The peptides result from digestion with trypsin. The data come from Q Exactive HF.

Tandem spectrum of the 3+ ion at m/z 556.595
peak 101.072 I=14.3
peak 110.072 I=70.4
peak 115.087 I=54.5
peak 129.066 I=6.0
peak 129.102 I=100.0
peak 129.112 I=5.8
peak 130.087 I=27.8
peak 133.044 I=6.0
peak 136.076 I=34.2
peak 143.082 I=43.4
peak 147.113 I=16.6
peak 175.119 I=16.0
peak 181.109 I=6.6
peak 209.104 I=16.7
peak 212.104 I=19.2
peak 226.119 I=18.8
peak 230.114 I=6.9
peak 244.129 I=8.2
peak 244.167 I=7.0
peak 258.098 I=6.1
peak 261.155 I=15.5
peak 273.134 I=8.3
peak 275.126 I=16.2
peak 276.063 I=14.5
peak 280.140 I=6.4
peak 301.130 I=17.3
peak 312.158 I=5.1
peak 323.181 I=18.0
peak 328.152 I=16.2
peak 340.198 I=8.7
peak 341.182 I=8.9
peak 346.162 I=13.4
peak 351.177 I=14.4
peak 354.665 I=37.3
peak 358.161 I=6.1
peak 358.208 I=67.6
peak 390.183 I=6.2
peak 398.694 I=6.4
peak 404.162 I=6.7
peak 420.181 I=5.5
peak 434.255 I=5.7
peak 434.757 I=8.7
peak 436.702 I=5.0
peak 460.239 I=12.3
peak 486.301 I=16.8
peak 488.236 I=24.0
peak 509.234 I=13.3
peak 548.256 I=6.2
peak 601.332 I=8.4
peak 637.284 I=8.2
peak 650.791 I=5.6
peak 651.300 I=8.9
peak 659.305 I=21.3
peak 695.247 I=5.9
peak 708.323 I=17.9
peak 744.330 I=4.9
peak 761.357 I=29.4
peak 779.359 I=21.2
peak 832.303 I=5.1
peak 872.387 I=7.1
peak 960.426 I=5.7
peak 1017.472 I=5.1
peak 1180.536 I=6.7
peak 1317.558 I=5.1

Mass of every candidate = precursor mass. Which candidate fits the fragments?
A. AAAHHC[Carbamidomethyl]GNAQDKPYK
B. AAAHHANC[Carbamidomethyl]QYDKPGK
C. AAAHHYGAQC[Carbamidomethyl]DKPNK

The peptide is AAAHHYGAQC[Carbamidomethyl]DKPNK (C). Matched b and y fragment ions: 6 for A, 7 for B and 18 for C.

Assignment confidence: very high
Identified fragments:
- 101.072: Imm-Q
- 110.072: Imm-H
- 115.087: a2
- 129.066: internal GA
- 129.102: y1-H2O
- 130.087: y1-NH3
- 133.044: Imm-C(cam)
- 136.076: Imm-Y
- 143.082: b2
- 147.113: y1
- 181.109: internal AH-CO
- 209.104: internal AH
- 212.104: internal PN
- 244.129: y2-NH3
- 261.155: y2
- 273.134: internal HY-CO
- 275.126: internal HH
- 276.063: internal C[Carbamidomethyl]D
- 280.140: internal AAH
- 301.130: internal HY
- 323.181: a4
- 340.198: y3-H2O
- 341.182: y3-NH3
- 346.162: internal AHH
- 351.177: b4
- 354.665: b7 2+
- 358.208: y3
- 390.183: b8 2+
- 404.162: internal C[Carbamidomethyl]DK
- 436.702: y7-NH3 2+
- 460.239: a5
- 486.301: y4
- 488.236: b5
- 509.234: y9 2+
- 601.332: y5
- 650.791: y11-NH3 2+
- 651.300: b6
- 659.305: y11 2+
- 708.323: b7
- 744.330: y6-NH3
- 761.357: y6
- 779.359: b8
- 872.387: y7-NH3
- 1017.472: y9
- 1180.536: y10